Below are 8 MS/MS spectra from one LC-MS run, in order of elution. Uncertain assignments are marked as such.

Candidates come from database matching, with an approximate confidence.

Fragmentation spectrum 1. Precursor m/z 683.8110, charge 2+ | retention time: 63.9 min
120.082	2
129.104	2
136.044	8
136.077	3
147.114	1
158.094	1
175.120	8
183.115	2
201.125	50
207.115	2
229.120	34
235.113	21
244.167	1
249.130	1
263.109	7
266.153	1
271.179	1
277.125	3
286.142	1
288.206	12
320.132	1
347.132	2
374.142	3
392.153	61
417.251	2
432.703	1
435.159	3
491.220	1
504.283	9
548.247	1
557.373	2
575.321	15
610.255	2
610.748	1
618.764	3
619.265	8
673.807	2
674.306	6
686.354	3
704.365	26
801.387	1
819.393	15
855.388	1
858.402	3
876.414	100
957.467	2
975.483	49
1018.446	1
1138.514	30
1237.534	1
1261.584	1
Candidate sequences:
1. DLM[Dioxidation]VGDEASELR | highly likely
Bonds covered: 10 of 11
Ion assignments: y1-NH3 at 158.094; y1 at 175.120; a2 at 201.125; b2 at 229.120; internal-M[Dioxidation]V-CO at 235.113; internal-LM[Dioxidation]-CO at 249.130; internal-M[Dioxidation]V at 263.109; y2-NH3 at 271.179; internal-LM[Dioxidation] at 277.125; y2 at 288.206; internal-M[Dioxidation]VG at 320.132; b3-H2O at 374.142; b3 at 392.153; y3 at 417.251; internal-M[Dioxidation]VGD at 435.159; b4 at 491.220; y4 at 504.283; b5 at 548.247; y5 at 575.321; y6-H2O at 686.354; y6 at 704.365; y7-H2O at 801.387; y7 at 819.393; y8-H2O at 858.402; y8 at 876.414; y9-H2O at 957.467; y9 at 975.483; y10 at 1138.514

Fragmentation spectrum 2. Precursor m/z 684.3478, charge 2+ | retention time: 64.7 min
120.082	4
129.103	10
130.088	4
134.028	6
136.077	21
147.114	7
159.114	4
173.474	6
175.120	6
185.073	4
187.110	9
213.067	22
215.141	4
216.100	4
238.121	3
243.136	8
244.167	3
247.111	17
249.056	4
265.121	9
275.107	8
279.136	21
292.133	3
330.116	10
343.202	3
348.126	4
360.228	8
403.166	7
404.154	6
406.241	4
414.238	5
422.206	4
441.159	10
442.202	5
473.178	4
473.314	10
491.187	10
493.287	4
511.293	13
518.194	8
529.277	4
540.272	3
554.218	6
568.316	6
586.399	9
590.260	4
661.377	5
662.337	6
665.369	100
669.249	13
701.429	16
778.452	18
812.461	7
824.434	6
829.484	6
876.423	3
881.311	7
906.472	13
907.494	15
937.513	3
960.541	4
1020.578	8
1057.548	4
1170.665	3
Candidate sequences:
1. VSC[Carboxymethyl]LEIPGPP[Oxidation]GPK | more likely than not
Ion assignments: y1-H2O at 129.103; y1-NH3 at 130.088; y1 at 147.114; a2 at 159.114; b2 at 187.110; y2 at 244.167; b3-H2O at 330.116; b3 at 348.126; internal-C[Carboxymethyl]LE at 404.154; y4 at 414.238; internal-PGPP[Oxidation]G at 422.206; internal-SC[Carboxymethyl]LE at 491.187; y5 at 511.293; y6 at 568.316; b5 at 590.260; y7 at 665.369; y8 at 778.452; y9 at 907.494; y10 at 1020.578

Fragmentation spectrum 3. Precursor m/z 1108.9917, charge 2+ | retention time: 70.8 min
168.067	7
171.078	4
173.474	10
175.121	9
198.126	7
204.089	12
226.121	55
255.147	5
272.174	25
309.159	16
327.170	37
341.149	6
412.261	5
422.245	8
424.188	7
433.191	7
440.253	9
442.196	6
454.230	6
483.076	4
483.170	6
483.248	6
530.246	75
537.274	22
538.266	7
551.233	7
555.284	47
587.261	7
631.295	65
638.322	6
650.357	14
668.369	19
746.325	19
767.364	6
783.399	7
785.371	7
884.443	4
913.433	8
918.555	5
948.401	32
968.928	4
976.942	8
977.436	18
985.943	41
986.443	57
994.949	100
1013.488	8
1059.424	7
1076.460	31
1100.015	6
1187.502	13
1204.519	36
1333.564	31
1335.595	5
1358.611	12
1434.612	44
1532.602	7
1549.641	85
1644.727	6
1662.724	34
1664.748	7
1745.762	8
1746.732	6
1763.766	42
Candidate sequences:
1. LDPQTLDTEQQW[Oxidation]DTPC[Carboxymethyl]PR | highly likely
Bonds covered: 15 of 17
Ion assignments: y1 at 175.121; internal-PQ-CO at 198.126; internal-PQ at 226.121; y2-NH3 at 255.147; y2 at 272.174; internal-PQT-H2O at 309.159; internal-PQT at 327.170; internal-DPQ at 341.149; y3 at 433.191; internal-PQTL at 440.253; internal-DPQT at 442.196; b4 at 454.230; y4 at 530.246; b5-H2O at 537.274; b5 at 555.284; y5 at 631.295; b6-H2O at 650.357; b6 at 668.369; y6 at 746.325; b7 at 783.399; b8 at 884.443; y7 at 948.401; y16-H2O++ at 985.943; y16-NH3++ at 986.443; y16++ at 994.949; b9 at 1013.488; y8-NH3 at 1059.424; y8 at 1076.460; y9-NH3 at 1187.502; y9 at 1204.519; y10 at 1333.564; y11 at 1434.612; y12-NH3 at 1532.602; y12 at 1549.641; y13-H2O at 1644.727; y13 at 1662.724; y14-H2O at 1745.762; y14-NH3 at 1746.732; y14 at 1763.766

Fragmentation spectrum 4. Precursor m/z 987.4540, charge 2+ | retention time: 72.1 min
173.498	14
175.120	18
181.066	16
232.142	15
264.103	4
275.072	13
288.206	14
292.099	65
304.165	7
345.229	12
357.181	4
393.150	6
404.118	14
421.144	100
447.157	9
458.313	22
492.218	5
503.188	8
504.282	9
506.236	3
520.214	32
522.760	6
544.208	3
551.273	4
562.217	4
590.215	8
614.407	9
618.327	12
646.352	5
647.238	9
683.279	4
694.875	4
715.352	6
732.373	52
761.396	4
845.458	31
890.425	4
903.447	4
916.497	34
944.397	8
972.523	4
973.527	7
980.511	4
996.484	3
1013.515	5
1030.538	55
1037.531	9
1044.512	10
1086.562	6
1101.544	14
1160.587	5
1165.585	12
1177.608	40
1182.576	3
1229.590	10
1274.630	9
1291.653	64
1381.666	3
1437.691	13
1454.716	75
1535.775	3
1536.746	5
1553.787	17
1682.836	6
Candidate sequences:
1. M[Dioxidation]QEVYNFNAINNSEIR | highly likely
Bonds covered: 13 of 15
Ion assignments: y1 at 175.120; a2 at 264.103; b2-NH3 at 275.072; y2 at 288.206; b2 at 292.099; internal-QEV at 357.181; a3 at 393.150; b3-NH3 at 404.118; b3 at 421.144; a4 at 492.218; b4-NH3 at 503.188; y4 at 504.282; b4 at 520.214; y5 at 618.327; b5 at 683.279; y6 at 732.373; y7 at 845.458; y8 at 916.497; b7 at 944.397; y9-NH3 at 1013.515; y9 at 1030.538; y10-NH3 at 1160.587; y10 at 1177.608; y11-NH3 at 1274.630; y11 at 1291.653; y12-NH3 at 1437.691; y12 at 1454.716; y13-H2O at 1535.775; y13 at 1553.787; y14 at 1682.836

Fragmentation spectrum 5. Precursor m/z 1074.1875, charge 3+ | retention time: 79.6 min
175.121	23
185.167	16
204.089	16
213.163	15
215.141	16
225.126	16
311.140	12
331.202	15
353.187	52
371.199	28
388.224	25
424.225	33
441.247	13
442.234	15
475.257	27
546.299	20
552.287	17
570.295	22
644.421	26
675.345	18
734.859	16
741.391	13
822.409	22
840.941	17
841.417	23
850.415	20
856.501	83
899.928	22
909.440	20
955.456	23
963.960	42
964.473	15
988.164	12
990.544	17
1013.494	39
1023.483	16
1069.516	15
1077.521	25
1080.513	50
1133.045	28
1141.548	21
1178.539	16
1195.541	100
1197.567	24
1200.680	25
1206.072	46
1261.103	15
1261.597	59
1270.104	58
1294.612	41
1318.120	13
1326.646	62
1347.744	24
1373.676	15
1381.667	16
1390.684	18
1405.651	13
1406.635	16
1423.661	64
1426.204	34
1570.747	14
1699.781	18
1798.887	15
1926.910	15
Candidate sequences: unidentified

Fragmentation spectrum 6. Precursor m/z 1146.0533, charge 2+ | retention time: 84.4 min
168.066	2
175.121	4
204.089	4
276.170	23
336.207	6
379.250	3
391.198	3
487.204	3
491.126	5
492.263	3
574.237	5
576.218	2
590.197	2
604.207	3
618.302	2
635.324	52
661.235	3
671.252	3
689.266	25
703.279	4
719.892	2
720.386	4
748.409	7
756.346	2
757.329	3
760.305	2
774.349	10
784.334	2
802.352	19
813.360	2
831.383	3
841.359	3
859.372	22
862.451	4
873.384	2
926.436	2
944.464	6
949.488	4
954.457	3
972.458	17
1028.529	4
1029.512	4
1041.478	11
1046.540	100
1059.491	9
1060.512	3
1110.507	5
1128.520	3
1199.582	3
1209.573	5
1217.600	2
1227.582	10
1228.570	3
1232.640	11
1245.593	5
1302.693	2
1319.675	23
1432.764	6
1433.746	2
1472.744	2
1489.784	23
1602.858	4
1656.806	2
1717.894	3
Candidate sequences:
1. VVHC[Trioxidation]SDLGLSSVPSNIPFDTR | highly likely
Bonds covered: 16 of 20
Ion assignments: y1 at 175.121; y2 at 276.170; b3 at 336.207; y3 at 391.198; b4 at 487.204; internal-HC[Trioxidation]SD at 491.126; b5 at 574.237; y5-NH3 at 618.302; y5 at 635.324; b6-H2O at 671.252; b6 at 689.266; y6 at 748.409; b7-H2O at 784.334; b7 at 802.352; a8 at 831.383; b8-H2O at 841.359; b8 at 859.372; y7 at 862.451; a9 at 944.464; y8 at 949.488; b9 at 972.458; y9-H2O at 1028.529; y9-NH3 at 1029.512; b10-H2O at 1041.478; y9 at 1046.540; b10 at 1059.491; b11-H2O at 1128.520; a12 at 1217.600; b12-H2O at 1227.582; y11 at 1232.640; b12 at 1245.593; y12 at 1319.675; y13 at 1432.764; y14-NH3 at 1472.744; y14 at 1489.784; y15 at 1602.858; b16 at 1656.806; y16 at 1717.894

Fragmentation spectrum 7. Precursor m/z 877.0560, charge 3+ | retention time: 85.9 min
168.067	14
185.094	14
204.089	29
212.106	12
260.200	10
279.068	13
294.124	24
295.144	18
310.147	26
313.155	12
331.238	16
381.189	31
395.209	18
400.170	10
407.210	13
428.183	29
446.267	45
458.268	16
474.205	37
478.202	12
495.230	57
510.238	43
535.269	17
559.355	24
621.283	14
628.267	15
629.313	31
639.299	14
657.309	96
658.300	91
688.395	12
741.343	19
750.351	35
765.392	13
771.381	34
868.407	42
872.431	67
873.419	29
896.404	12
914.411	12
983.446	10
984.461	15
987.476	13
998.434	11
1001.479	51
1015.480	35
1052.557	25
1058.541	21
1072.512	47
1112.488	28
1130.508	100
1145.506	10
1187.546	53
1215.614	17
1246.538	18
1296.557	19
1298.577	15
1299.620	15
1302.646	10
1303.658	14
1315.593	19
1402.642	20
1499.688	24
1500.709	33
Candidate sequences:
1. GSIHDFPNFDPSQDAETLYNAM[Dioxidation]K | highly likely
Bonds covered: 16 of 22
Ion assignments: internal-PS at 185.094; internal-PN at 212.106; internal-PSQ-H2O at 295.144; y2 at 310.147; internal-PSQ at 313.155; y3 at 381.189; b4 at 395.209; internal-HDF at 400.170; internal-DPSQ at 428.183; internal-DFPN at 474.205; y4-NH3 at 478.202; y4 at 495.230; b5 at 510.238; internal-PSQDAE at 628.267; a6 at 629.313; b6-H2O at 639.299; b6 at 657.309; y11++ at 658.300; y13-H2O++ at 741.343; y13++ at 750.351; y6 at 771.381; b8 at 868.407; y7 at 872.431; a9 at 987.476; y8 at 1001.479; b9 at 1015.480; y9 at 1072.512; b10-H2O at 1112.488; b10 at 1130.508; y10 at 1187.546; y11-NH3 at 1298.577; y11 at 1315.593; y12 at 1402.642; y13 at 1499.688

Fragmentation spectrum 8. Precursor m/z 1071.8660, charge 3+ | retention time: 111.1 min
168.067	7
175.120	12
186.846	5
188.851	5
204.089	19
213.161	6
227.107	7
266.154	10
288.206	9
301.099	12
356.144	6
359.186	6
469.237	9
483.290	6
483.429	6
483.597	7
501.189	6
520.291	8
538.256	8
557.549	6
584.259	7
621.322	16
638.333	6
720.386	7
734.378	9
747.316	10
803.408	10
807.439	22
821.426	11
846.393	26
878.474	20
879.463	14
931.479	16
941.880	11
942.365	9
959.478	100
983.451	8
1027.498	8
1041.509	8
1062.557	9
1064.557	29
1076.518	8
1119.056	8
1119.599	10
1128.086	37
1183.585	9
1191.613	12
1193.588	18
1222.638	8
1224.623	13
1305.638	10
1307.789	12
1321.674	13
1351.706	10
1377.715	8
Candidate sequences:
1. HM[Dioxidation]PSVYVLPPAPEELSLQEWASVTC[Carboxymethyl]LVK | about even
Ion assignments: internal-VL at 213.161; internal-PE at 227.107; internal-PPA at 266.154; b2 at 301.099; internal-PEEL at 469.237; y4 at 520.291; b5 at 584.259; b6 at 747.316; y7 at 807.439; b7 at 846.393; y8 at 878.474; a8 at 931.479; b8 at 959.478; y9 at 1064.557; y20-H2O++ at 1119.056; y20++ at 1128.086; y10 at 1193.588; b11 at 1224.623; b12 at 1321.674

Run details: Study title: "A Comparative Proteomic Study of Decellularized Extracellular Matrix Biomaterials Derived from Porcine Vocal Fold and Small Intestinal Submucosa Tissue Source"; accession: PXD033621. The analysed material came from Sus scrofa. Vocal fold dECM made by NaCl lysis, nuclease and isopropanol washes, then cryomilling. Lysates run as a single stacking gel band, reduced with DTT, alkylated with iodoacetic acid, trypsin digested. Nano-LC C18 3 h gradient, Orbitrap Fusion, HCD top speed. Sample details: material: small intestinal submucosa; treatment: decellularized (commercial). Digestion of the proteins employed trypsin. Spectra from Orbitrap Fusion.